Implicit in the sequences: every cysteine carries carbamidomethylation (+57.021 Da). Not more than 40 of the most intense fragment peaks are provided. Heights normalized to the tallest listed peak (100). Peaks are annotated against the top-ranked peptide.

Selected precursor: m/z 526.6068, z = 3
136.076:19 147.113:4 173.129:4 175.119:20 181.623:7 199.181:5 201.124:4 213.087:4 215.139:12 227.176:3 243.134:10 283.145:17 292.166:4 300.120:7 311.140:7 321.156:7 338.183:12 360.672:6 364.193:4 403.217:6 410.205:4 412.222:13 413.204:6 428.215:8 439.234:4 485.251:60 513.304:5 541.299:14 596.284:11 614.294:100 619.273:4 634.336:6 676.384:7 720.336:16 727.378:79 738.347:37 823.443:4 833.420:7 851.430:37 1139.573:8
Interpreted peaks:
m/z 175.119: y1 +R
m/z 338.183: y2 +Y
m/z 485.251: y3 +F
m/z 614.294: y4 +E
m/z 727.378: y5 +L
m/z 364.193: y5^2
m/z 1139.573: y9
m/z 634.336: y10^2 +K
m/z 311.140: b2 +FY
m/z 439.234: b3 +K
m/z 738.347: b6 +PDS
m/z 851.430: b7 +I
m/z 321.156: y2-NH3
m/z 596.284: y4-H2O
m/z 823.443: y6-NH3
m/z 412.222: y6-NH3^2
m/z 720.336: b6-H2O
m/z 360.672: b6-H2O^2
m/z 833.420: b7-H2O
m/z 283.145: a2
m/z 173.129: internal SI-CO
m/z 199.181: internal IL-CO
m/z 201.124: internal SI
m/z 213.087: internal PD
m/z 215.139: internal LE-CO
m/z 227.176: internal IL
m/z 243.134: internal LE
m/z 292.166: internal YK
m/z 300.120: internal PDS
m/z 413.204: internal PDSI
m/z 428.215: internal KPDS
m/z 136.076: Imm-Y
Possible peptides:
#1 FYKPDSILEFYR [99%]
Chemical formula: C77H108N16O20 | Precursor error: +3.8 ppm | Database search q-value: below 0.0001 | Neutral mass: 1576.799 Da

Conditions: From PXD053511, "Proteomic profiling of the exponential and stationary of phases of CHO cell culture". The material is from Cricetulus griseus. Sample details: strain: CHO-K1GS (non-antibody producing); material: cell pellet; medium: CD FortiCHO with 4 mM L-glutamine; treatment: cycloheximide before harvest; dose: 100 µg/ml for 5 min; time: 96 h (exponential phase). Protein cleavage by trypsin. Mass spectrometer: Orbitrap Eclipse. Fragmentation method: HCD.